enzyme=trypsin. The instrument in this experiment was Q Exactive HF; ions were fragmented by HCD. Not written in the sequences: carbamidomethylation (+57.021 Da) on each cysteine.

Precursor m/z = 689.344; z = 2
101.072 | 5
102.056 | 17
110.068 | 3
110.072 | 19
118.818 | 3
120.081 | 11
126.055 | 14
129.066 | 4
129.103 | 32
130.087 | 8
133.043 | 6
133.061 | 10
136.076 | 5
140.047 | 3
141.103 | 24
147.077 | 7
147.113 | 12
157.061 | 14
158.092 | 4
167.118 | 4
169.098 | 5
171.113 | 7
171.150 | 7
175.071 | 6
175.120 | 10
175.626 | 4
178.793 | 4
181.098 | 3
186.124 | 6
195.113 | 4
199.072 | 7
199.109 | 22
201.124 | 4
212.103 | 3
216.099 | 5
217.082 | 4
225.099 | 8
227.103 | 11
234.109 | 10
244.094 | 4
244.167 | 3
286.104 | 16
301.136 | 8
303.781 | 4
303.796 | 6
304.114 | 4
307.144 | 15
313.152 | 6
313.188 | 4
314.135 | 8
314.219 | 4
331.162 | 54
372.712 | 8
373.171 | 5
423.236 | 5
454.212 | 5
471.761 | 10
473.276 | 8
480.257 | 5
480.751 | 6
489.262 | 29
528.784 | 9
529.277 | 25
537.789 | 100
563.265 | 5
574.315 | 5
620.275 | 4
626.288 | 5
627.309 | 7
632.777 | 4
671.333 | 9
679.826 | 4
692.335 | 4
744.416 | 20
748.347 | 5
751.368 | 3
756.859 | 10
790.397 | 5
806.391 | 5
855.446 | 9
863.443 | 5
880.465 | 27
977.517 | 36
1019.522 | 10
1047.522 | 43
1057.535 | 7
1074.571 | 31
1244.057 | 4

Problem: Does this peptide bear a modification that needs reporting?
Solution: No reportable modification.

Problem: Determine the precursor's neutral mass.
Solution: Neutral mass = 2 × (m/z − 1.00728) = 1376.673 Da.

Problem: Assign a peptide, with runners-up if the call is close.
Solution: {"SSEPPPRPAQPTN": "firm"}

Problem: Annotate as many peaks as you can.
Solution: 133.061 is y1; 234.109 is y2; 331.162 is y3; 627.309 is y6; 880.465 is y8; 977.517 is y9; 489.262 is y9(2+); 1074.571 is y10; 537.789 is y10(2+); 175.071 is b2; 304.114 is b3; 751.368 is b7; 1047.522 is b10; 216.099 is y2-18; 217.082 is y2-17; 313.152 is y3-18; 314.135 is y3-17; 863.443 is y8-17; 480.257 is y9-18(2+); 480.751 is y9-17(2+); 1057.535 is y10-17; 528.784 is y10-18(2+); 529.277 is y10-17(2+); 157.061 is b2-18; 286.104 is b3-18; 147.077 is a2; 1019.522 is a10; 141.103 is PA-28 internal; 167.118 is PP-28 internal; 169.098 is PA internal; 171.113 is PT-28 internal; 181.098 is PT-18 internal; 195.113 is PP internal; 199.109 is PT internal; 227.103 is EP internal; 101.072 is immonium Q; 102.056 is immonium E